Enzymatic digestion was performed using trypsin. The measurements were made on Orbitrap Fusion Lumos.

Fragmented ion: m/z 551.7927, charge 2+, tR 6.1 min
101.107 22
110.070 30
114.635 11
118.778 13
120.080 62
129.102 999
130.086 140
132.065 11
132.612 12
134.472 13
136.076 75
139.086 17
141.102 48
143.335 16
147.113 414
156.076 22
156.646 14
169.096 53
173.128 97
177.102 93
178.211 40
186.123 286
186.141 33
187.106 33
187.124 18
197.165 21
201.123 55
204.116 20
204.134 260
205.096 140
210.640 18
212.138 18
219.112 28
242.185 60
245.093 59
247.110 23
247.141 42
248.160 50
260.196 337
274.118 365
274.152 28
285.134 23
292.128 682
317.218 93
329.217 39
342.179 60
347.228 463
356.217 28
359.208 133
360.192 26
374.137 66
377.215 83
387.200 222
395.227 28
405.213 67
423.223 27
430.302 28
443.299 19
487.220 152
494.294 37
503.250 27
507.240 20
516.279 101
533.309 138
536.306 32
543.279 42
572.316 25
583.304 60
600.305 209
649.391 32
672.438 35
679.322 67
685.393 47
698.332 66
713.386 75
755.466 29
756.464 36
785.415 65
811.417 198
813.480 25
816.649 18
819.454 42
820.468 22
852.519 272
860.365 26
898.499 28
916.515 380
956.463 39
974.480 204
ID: KYLDSTFTK
Posterior probability: 0.99
PTMs: none | Theoretical neutral mass: 1101.5706 Da | Mass error: +0.2 ppm | Bond coverage: 7 of 8 | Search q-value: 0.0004 | Precursor neutral mass: 1101.571 Da | Order not shown by the fragments: S5-T6
Labelled peaks:
- 101.11: a1
- 120.08: imm F
- 129.10: y1-H2O
- 130.09: y1-NH3
- 136.08: imm Y
- 147.11: y1
- 248.16: y2
- 274.15: b2-H2O
- 377.22: y3-H2O
- 395.23: y3
- 503.25: b4-NH3
- 543.28: parent-NH3++
- 583.30: y5
- 698.33: y6
- 811.42: y7
- 956.46: b8
- 974.48: y8